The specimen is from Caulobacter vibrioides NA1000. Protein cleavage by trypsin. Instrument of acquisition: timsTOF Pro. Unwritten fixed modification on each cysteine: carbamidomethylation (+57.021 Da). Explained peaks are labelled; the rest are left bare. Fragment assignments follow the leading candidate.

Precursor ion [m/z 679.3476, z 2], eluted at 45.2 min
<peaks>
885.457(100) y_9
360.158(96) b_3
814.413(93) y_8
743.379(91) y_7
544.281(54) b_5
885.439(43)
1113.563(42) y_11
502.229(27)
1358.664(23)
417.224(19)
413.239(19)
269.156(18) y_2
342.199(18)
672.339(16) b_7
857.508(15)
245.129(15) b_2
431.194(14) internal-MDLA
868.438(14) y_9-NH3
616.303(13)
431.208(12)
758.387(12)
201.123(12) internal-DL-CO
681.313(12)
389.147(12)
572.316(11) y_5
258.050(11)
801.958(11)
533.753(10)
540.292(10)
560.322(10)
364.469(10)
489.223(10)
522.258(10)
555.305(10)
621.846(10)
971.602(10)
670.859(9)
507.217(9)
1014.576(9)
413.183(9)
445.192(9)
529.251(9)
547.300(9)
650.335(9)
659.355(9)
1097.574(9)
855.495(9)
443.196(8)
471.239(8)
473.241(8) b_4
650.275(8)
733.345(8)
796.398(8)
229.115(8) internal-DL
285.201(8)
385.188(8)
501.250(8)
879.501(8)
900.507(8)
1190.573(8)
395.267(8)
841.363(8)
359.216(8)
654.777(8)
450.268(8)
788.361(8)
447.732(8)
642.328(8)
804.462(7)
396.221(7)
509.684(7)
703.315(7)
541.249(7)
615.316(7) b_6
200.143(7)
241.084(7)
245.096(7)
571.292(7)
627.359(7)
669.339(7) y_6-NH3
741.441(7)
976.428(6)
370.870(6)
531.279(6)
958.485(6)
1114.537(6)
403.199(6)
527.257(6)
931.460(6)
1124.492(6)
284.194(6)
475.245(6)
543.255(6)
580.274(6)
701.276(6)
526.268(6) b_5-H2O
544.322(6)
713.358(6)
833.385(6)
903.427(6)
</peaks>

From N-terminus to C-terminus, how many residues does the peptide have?
13 residues.

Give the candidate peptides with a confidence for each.
* LMDLAAGNGVFLH: very strong, 99%

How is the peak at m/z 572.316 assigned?
mz=572.316; ion=y_5; description=the last 5 residues (GVFLH), charge 1+

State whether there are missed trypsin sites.
Zero missed sites.

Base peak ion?
You are looking at y_9 at m/z 885.457, which corresponds to the last 9 residues (AAGNGVFLH), charge 1+.